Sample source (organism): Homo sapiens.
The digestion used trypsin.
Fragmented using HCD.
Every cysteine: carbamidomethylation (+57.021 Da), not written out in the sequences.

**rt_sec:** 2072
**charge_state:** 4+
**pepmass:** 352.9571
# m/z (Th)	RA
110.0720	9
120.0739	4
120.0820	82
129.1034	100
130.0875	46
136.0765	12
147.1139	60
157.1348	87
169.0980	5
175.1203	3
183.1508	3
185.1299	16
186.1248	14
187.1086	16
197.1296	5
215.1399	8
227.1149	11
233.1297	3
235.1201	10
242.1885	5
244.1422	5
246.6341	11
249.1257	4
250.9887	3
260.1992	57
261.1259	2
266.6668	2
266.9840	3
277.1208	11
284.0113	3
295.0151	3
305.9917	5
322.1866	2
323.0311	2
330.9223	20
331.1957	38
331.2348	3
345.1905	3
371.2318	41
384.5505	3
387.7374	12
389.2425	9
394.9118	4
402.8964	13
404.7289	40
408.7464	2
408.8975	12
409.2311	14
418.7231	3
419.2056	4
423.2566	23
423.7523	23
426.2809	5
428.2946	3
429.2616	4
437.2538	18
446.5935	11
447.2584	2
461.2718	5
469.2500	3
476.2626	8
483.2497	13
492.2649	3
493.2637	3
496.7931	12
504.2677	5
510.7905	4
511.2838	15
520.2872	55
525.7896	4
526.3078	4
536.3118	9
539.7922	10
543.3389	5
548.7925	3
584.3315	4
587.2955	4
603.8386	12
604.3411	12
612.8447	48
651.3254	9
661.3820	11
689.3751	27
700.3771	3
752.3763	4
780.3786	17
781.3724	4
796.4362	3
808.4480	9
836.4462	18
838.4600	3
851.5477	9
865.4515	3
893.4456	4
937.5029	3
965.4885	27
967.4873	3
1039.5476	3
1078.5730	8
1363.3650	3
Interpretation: AIGKSRPYFELK
Estimated confidence: high, 99%
Also possible: n/a
Mods: none; Chemical formula: C66H105N17O17; Calculated mass: 1407.7874 Da; Intensity explained: 58%; Protein match: SH3 domain-binding protein 5-like (SH3BP5L, Q7L8J4); Protein positions: 218-229; Species: Homo sapiens; Stretches of unproven order: S5-R6, P7-Y8
Assigned peaks:
ion	m/z
Imm-F	120.0820
y(1)-H2O	129.1034
y(1)-NH3	130.0875
Imm-Y	136.0765
y(1)	147.1139
a(2)	157.1348
b(2)	185.1299
internal GK	186.1248
internal PY-CO	233.1297
y(2)-H2O	242.1885
internal SR	244.1422
internal FE-CO	249.1257
y(2)	260.1992
internal PY	261.1259
internal FE	277.1208
y(3)-H2O	371.2318
y(3)	389.2425
y(10)³⁺	408.8975
y(10)³⁺ 13C	409.2311
internal GKSR	429.2616
b(8)²⁺	437.2538
y(11)³⁺	446.5935
b(9)²⁺	510.7905
y(8)-H2O²⁺	511.2838
y(8)²⁺	520.2872
y(4)	536.3118
y(9)²⁺	584.3315
y(10)-H2O²⁺	603.8386
y(10)-H2O²⁺ 13C	604.3411
y(10)²⁺	612.8447
y(6)	796.4362